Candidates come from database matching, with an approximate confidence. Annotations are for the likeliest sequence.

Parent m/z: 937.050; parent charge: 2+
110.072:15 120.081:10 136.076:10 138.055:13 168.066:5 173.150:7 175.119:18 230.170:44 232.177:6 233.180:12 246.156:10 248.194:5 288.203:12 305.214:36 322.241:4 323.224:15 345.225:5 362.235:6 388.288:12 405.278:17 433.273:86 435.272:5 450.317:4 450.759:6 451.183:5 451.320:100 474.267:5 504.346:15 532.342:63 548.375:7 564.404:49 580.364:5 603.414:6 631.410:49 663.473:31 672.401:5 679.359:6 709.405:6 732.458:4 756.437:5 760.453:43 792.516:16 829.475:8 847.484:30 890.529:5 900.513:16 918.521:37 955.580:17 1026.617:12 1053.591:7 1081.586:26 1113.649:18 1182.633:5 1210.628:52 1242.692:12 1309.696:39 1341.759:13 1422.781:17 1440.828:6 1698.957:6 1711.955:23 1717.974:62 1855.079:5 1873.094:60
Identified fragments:
451.320 → y1
564.404 → y2
663.473 → y3
792.516 → y4
955.580 → y5
1026.617 → y6
1113.649 → y7
1242.692 → y8
1341.759 → y9
1440.828 → y10
433.273 → b1
532.342 → b2
631.410 → b3
760.453 → b4
847.484 → b5
918.521 → b6
1081.586 → b7
1210.628 → b8
1309.696 → b9
1422.781 → b10
829.475 → b5-18
900.513 → b6-18
405.278 → a1
504.346 → a2
603.414 → a3
732.458 → a4
890.529 → a6
1053.591 → a7
1182.633 → a8
1873.094 → precursor
451.183 → int. ESAY
136.076 → imm. Y
305.214 → cleaved tag
Best match: [+304.2071]-QVVESAYEVIK[+304.2071]
Probability correct: 99%
Modified residues: a TMTpro tag on the N-terminus and a TMTpro tag on K11
Calculated monoisotopic mass: 1872.0854 Da
Intensity explained: 72%
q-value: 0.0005
Protein match: L-lactate dehydrogenase A chain (LDHA, P00338)
Order not fixed by the main ion series: none

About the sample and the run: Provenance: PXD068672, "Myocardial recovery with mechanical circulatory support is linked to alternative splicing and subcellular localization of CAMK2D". The specimen is from Homo sapiens. Sample details: material: left ventricular myocardium. Proteins were proteolysed with trypsin. Mass spectrometer: Q Exactive HF-X. Processing: isotope clusters collapsed and converted to charge 1; other peaks left as measured.